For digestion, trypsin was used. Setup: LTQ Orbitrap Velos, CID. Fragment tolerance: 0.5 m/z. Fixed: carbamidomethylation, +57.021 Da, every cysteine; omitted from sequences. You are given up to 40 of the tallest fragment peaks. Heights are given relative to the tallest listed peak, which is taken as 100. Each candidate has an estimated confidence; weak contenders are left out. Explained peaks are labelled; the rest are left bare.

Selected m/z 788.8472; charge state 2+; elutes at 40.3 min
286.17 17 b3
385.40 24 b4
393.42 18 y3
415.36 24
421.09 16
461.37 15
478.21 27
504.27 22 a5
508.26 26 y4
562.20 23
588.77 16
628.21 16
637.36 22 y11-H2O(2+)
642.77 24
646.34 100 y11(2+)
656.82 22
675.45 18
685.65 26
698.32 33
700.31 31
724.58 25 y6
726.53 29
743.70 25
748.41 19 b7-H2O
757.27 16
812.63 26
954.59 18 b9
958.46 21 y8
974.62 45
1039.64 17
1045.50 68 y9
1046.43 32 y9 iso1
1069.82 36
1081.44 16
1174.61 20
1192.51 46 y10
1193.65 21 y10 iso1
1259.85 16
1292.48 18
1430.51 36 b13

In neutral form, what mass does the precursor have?
The neutral mass is 1575.680 Da, from (m/z − 1.00728) × 2.

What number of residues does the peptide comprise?
The peptide has 14 residues.

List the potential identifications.
ADVVM[Oxidation]SM[Oxidation]STDDFVK
Confidence in the match: 0.99
Could also be: none